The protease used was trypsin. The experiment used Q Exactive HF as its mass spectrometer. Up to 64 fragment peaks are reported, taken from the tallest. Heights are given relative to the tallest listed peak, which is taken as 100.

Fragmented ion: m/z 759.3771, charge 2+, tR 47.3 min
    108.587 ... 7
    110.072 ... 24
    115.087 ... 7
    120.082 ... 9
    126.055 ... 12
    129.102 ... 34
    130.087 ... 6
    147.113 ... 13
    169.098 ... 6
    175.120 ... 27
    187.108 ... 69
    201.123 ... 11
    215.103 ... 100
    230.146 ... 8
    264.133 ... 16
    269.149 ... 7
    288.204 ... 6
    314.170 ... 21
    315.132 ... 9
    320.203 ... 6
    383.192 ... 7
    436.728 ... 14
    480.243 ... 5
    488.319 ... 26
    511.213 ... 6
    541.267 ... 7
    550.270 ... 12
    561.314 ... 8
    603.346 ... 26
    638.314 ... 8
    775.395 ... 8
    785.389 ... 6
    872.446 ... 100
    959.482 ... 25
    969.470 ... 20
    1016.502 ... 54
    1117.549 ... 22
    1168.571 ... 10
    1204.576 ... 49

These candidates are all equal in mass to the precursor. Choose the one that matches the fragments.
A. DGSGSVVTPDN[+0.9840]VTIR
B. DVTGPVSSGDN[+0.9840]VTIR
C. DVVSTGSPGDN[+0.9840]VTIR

(C)
Matched b and y ion counts: 4 for A, 6 for B and 14 for C.

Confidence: 99%
Annotated peaks: 175.120 -> y1, 288.204 -> y2, 488.319 -> y4, 603.346 -> y5, 775.395 -> y7, 872.446 -> y8, 436.728 -> y8^2+, 959.482 -> y9, 480.243 -> y9^2+, 1016.502 -> y10, 1117.549 -> y11, 1204.576 -> y12, 215.103 -> b2, 314.170 -> b3, 550.270 -> y11-H2O^2+, 383.192 -> b4-H2O, 541.267 -> b6-H2O, 187.108 -> a2, 201.123 -> internal-VT